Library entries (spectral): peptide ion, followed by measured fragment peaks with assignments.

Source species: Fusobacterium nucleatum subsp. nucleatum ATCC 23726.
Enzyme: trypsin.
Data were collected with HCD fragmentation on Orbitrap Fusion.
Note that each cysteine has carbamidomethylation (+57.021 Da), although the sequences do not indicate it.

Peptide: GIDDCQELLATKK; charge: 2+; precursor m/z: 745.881
129.102=0.43 (y(1)-H2O)
130.086=0.09 (y(1)-NH3)
133.043=0.10 (imm. C(cam))
143.118=1.00 (a(2))
147.113=0.22 (y(1))
159.077=0.07
169.097=0.10
171.113=0.26 (b(2))
173.449=0.11
175.119=0.14
181.061=0.07
186.088=0.07
199.072=0.09
199.181=0.09
217.134=0.08
226.083=0.25
226.119=0.11
227.176=0.09
230.150=0.19
244.093=0.15
245.128=0.10
258.109=0.09
275.208=0.20 (y(2))
286.140=0.12 (b(3))
289.097=0.10
298.213=0.07 (int. LLA)
303.203=0.10
338.099=0.09
355.125=0.08
358.213=0.10
360.200=0.11
373.189=0.09
376.256=0.24 (y(3))
391.093=0.09 (int. DDC)
401.167=0.08 (b(4))
418.140=0.12 (int. CQE)
447.293=0.35 (y(4))
459.268=0.14
519.294=0.28
560.378=0.28 (y(5))
572.353=0.14
646.343=0.07
648.195=0.14
673.462=0.20 (y(6))
719.422=0.11
788.928=0.09
802.505=0.23 (y(7))
815.933=0.08
816.474=0.65
824.447=0.50
846.459=0.10
873.949=0.08
881.960=0.24
913.537=0.10 (y(8)-NH3)
930.565=0.13 (y(8))
932.483=0.15
932.986=0.21
947.505=0.11
1015.568=0.08
1048.551=0.12
1090.595=0.10 (y(9))
1205.620=0.08 (y(10))
1320.647=0.14 (y(11))
1363.724=0.10
Chance of being right: 99%

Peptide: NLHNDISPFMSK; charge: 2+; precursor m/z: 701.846
129.102=0.22 (y(1)-H2O)
130.086=0.10 (y(1)-NH3)
136.076=0.17
147.113=0.23 (y(1))
183.113=0.06
186.088=0.68
200.140=0.19 (a(2))
216.135=0.12 (y(2)-H2O)
217.134=0.08
228.135=0.06 (b(2))
233.140=0.05
234.145=0.53 (y(2))
235.146=0.08
245.129=0.17
251.151=0.05
252.110=0.12
254.151=0.06
257.125=0.04
265.119=0.04
271.177=0.17
287.172=0.05
293.114=0.04
299.172=1.00
305.183=0.52
327.204=0.05
330.158=0.04
332.162=0.07 (int. SPF)
342.215=0.04
347.183=0.16 (b(3)-H2O)
353.220=0.07
356.194=0.07
365.190=0.26 (b(3))
367.137=0.12 (int. HND)
370.210=0.12
370.246=0.10
376.170=0.05 (int. PFM)
381.215=0.05
398.241=0.37
404.252=0.37
424.257=0.09
441.284=0.07
452.253=0.06
457.244=0.04
463.203=0.06 (int. SPFM)
469.279=0.13
480.223=0.06 (int. LHND)
517.337=0.09
549.244=0.08
556.312=0.05
567.255=0.07
588.282=0.09 (y(10)++)
594.266=0.12 (b(5))
609.309=0.26 (y(5))
684.407=0.07
690.325=0.04 (b(6)-NH3)
696.341=0.14 (y(6))
707.350=0.07 (b(6))
776.372=0.12 (b(7)-H2O)
794.381=0.11 (b(7))
809.425=0.06 (y(7))
811.377=0.06
924.453=0.07 (y(8))
1021.481=0.04 (b(9)-NH3)
1038.499=0.17 (b(9))
Chance of being right: 99%

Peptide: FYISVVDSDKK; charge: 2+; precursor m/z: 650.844
120.081=0.45 (imm. F)
122.081=0.04
129.102=0.27 (y(1)-H2O)
130.086=0.06 (y(1)-NH3)
136.076=0.59 (imm. Y)
147.113=0.11 (y(1))
155.118=0.04
159.113=0.03 (int. SV-CO)
173.129=0.05 (int. IS-CO)
173.451=0.09
175.119=0.04
183.113=0.08 (int. IS-H2O)
187.108=0.08 (int. SV)
199.181=0.05
200.140=0.35
201.123=0.08 (int. IS)
215.103=0.03 (int. VD)
215.139=0.08
226.119=0.06
228.134=0.22
243.134=0.05
244.129=0.07 (int. DK)
244.166=0.04
249.160=0.09
254.150=0.06
257.197=0.04 (y(2)-H2O)
260.197=0.03
261.123=0.03
275.208=0.25 (y(2))
276.156=0.03
282.182=0.08
283.145=1.00 (a(2))
286.177=0.04 (int. SVV)
311.139=0.41 (b(2))
313.150=0.03 (int. SDK-H2O)
331.162=0.03 (int. SDK)
341.219=0.08
346.177=0.03
358.161=0.07
374.240=0.04
390.236=0.06 (y(3))
391.183=0.03
399.259=0.03 (int. ISVV)
417.162=0.08 (int. VDSD)
446.189=0.03 (int. DSDK)
477.267=0.18 (y(4))
493.246=0.04 (b(4)-H2O)
545.258=0.03
560.314=0.15
592.295=0.16 (y(5))
691.363=0.21 (y(6))
717.389=0.04
762.375=0.05
790.432=0.11 (y(7))
830.473=0.04
849.407=0.25
859.453=0.04 (y(8)-H2O)
877.464=0.47 (y(8))
962.492=0.21
990.548=0.27 (y(9))
1041.528=0.04
1058.585=0.06
1075.576=0.14
1153.605=0.04 (y(10))
Chance of being right: 99%

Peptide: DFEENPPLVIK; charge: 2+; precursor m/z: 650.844
120.081=0.34 (imm. F)
129.102=0.20 (y(1)-H2O)
130.086=0.08 (y(1)-NH3)
136.076=0.63
143.118=0.05
147.113=0.17 (y(1))
159.092=0.03
171.113=0.04
173.129=0.04
175.087=0.07
187.087=0.06
207.113=0.05
211.144=0.06 (int. PL)
217.082=0.04
217.098=0.10
228.171=0.04
230.129=0.04
231.098=0.03 (int. EE-CO)
235.108=1.00 (a(2))
241.082=0.09 (int. EE-H2O)
244.093=0.04 (int. EN)
245.093=0.04 (b(2)-H2O)
249.160=0.50
258.124=0.10
259.093=0.09 (int. EE)
260.197=0.10 (y(2))
263.103=0.31 (b(2))
275.208=0.10
277.119=0.05 (int. FE)
277.155=0.13
280.203=0.03
304.130=0.06
308.198=0.14 (int. PPL)
310.213=0.08 (int. PLV)
333.732=0.04 (y(6)++)
334.177=0.12
355.126=0.06
359.266=0.07 (y(3))
373.727=0.03
374.277=0.08
378.130=0.04
379.271=0.09
392.146=0.09 (b(3))
407.266=0.28 (int. PPLV)
479.178=0.09
489.304=0.04
492.356=0.04
504.282=0.03
520.351=0.12 (int. PPLVI)
521.310=0.04
538.361=0.06
569.403=0.16 (y(5))
605.290=0.04
636.373=0.07
648.446=0.05
666.457=0.76 (y(6))
718.375=0.05
751.399=0.04
780.500=0.13 (y(7))
852.448=0.10
865.443=0.07
909.543=0.07 (y(8))
1022.554=0.18
1038.584=0.05 (y(9))
Chance of being right: 99%

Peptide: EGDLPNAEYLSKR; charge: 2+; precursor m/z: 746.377
129.102=0.09
130.086=0.03
136.076=0.04 (imm. Y)
147.113=0.09
149.170=0.05
149.177=0.05
149.183=0.03
159.077=0.03 (a(2))
169.061=0.06 (b(2)-H2O)
173.450=0.04
175.119=0.15 (y(1))
184.108=0.04 (int. PN-CO)
186.087=0.03 (int. NA)
187.108=0.03
199.181=0.05
201.124=0.07 (int. LS)
212.103=0.19 (int. PN)
215.139=0.04
227.176=0.03
229.119=0.04 (int. DL)
240.135=0.03
256.093=0.05
260.197=0.09
273.120=0.13
283.141=0.08 (int. PNA)
284.088=0.50 (b(3)-H2O)
302.099=0.43 (b(3))
303.215=0.03 (y(2))
351.167=0.04
358.209=0.03
361.246=0.11
369.178=0.04
373.220=0.03 (y(3)-NH3)
386.205=0.05
387.188=0.07
390.247=0.11 (y(3))
412.184=0.07 (int. PNAE)
451.232=0.03
452.216=0.04
459.261=0.03
469.243=0.12
487.206=0.04
487.254=0.08
490.763=0.04 (y(8)++)
503.331=0.10 (y(4))
530.779=0.04 (y(9)-NH3++)
539.290=0.23 (y(9)++)
565.302=0.03
575.248=0.03 (int. PNAEY)
582.327=0.07
666.396=0.23 (y(5))
728.434=0.06
795.439=0.18 (y(6))
849.385=0.03
866.476=0.24 (y(7))
947.506=0.03
952.453=0.05
963.495=0.05 (y(8)-NH3)
980.520=0.24 (y(8))
991.490=0.07
1048.558=0.03
1059.562=0.03 (y(9)-H2O)
1060.549=0.13 (y(9)-NH3)
1077.572=1.00 (y(9))
Chance of being right: 99%

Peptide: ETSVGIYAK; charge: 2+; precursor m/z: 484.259
102.055=0.14 (a(1))
110.071=0.06
113.107=0.07
120.081=0.11
129.103=0.77 (y(1)-H2O)
130.087=0.28 (y(1)-NH3)
136.076=0.72 (imm. Y)
140.071=0.53
141.102=0.15
143.118=0.15 (int. GI-CO)
147.113=0.60 (y(1))
158.082=0.23
159.113=0.54 (int. SV-CO)
167.082=0.09
168.066=0.04
171.077=0.04
171.113=0.10 (int. GI)
175.119=0.05
183.150=0.04
185.092=0.37
185.129=0.06
187.108=0.13 (int. SV)
195.077=0.27
197.165=0.07
200.140=0.12 (y(2)-H2O)
201.124=0.05 (y(2)-NH3)
203.103=0.21 (a(2))
207.113=0.13 (int. YA-CO)
213.088=0.22 (b(2)-H2O)
218.150=0.72 (y(2))
231.098=0.07 (b(2))
235.108=0.11 (int. YA)
244.130=0.22 (int. SVG)
254.114=0.10
264.099=0.12
270.182=0.06 (int. VGI)
282.109=0.13
289.156=0.08
300.120=0.12 (b(3)-H2O)
309.157=0.04
310.177=0.06
329.219=0.12
331.162=0.07
334.177=0.49 (int. GIY)
335.173=0.17
339.204=0.04
339.240=0.05
353.183=0.12
357.214=0.09 (int. SVGI)
357.251=0.04
371.194=0.16
377.220=0.05
381.179=0.06
381.214=0.88 (y(3))
399.188=0.10 (b(4)-H2O)
405.215=0.12 (int. GIYA)
411.225=0.05 (y(8)-NH3++)
456.211=0.08 (b(5)-H2O)
494.299=0.10 (y(4))
541.300=0.04
551.320=1.00 (y(5))
650.389=0.17 (y(6))
724.389=0.06
737.421=0.21 (y(7))
Chance of being right: 99%